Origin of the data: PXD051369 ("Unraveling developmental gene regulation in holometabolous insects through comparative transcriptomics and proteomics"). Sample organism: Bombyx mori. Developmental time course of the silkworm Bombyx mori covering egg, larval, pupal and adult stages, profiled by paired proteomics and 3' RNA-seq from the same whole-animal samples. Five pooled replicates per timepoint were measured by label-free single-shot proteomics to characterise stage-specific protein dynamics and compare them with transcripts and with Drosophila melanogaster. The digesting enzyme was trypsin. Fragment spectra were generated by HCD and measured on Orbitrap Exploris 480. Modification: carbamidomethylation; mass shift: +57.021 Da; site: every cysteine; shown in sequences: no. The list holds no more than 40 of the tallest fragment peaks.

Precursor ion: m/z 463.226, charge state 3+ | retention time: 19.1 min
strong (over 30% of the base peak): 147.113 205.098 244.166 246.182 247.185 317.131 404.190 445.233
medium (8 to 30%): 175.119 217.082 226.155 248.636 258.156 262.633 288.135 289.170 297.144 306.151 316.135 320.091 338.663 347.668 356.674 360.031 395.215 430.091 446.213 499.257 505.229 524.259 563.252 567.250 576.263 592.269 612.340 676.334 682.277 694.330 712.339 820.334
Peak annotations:
| m/z | ion |
|---|---|
| 147.113 | y1 +K |
| 244.166 | y2 +P |
| 563.252 | y5 +GM(ox)D |
| 676.334 | y6 +L |
| 258.156 | b2 +TR |
| 395.215 | b3 +H |
| 524.259 | b4 +E |
| 262.633 | b4^2 |
| 306.151 | b5^2 +S |
| 712.339 | b6 +T |
| 356.674 | b6^2 |
| 226.155 | y2-18 |
| 612.340 | y6-64 |
| 297.144 | b5-18^2 |
| 694.330 | b6-18 |
| 347.668 | b6-18^2 |
| 320.091 | internal GM(ox)D |
Putative IDs:
1. TRHESTLGM(ox)DPK: secure, 99%
Modifications: oxidation on M9
Chemical formula: C56H94N18O21S
Theoretical neutral mass: 1386.6562 Da
Matched intensity: 40%
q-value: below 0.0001
Species: Bombyx mori
Measured neutral mass: 1386.656 Da